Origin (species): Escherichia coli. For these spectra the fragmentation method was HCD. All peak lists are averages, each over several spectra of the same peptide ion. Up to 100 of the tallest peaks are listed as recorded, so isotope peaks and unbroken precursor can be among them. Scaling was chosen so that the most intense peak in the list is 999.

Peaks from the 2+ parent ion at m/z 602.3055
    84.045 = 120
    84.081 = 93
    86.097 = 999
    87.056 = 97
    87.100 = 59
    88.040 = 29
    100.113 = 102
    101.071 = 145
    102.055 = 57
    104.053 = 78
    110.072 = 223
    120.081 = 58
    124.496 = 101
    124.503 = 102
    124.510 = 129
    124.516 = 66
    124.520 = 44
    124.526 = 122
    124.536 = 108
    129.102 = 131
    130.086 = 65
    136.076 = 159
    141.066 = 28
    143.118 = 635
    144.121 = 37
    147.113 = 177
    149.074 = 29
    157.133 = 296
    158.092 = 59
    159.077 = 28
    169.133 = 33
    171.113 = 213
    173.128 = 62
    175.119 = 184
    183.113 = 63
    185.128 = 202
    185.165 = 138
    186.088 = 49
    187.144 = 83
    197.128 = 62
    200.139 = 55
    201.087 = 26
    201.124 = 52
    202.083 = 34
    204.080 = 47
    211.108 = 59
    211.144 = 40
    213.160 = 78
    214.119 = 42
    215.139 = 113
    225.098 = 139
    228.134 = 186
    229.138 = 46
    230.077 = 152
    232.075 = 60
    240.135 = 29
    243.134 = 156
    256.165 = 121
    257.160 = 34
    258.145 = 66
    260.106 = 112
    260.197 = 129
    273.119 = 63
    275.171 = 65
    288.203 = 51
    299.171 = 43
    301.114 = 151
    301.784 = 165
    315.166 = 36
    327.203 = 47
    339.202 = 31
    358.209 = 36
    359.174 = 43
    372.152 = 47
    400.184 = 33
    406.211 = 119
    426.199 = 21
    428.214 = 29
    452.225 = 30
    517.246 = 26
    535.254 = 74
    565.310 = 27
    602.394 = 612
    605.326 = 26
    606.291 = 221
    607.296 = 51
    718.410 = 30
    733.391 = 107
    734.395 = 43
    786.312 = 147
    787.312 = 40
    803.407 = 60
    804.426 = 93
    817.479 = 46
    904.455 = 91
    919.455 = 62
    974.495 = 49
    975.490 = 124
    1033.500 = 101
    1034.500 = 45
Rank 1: AVNDAI(+14.02)AEMQK
Estimated probability: 99%
Elemental formula: C50H86N14O18S
Theoretical neutral mass: 1202.5965 Da
Share of listed intensity explained: 41%
Protein's organism: Escherichia coli
Residues whose order the peaks leave open: A1-V2
Explained peaks:
m/z 147.113: y1
m/z 275.171: y2
m/z 406.211: y3
m/z 535.254: y4
m/z 606.291: y5
m/z 733.391: y6
m/z 804.426: y7
m/z 919.455: y8
m/z 1033.500: y9
m/z 171.113: b2
m/z 400.184: b4
m/z 129.102: y1-H2O
m/z 130.086: y1-NH3
m/z 258.145: y2-NH3
m/z 517.246: y4-H2O
m/z 143.118: a2
m/z 257.160: a3
m/z 301.114: internal NDA
m/z 428.214: internal NDAI(+14.02)
m/z 84.045: E-H2O immonium
m/z 84.081: K-NH3 immonium
m/z 86.097: L/I immonium
m/z 87.056: N immonium
m/z 88.040: D immonium
m/z 101.071: Q immonium
m/z 102.055: E immonium
m/z 104.053: M immonium
m/z 87.100: L/I immonium isotope
m/z 144.121: a2 isotope
m/z 607.296: y5 isotope
m/z 734.395: y6 isotope
m/z 1034.500: y9 isotope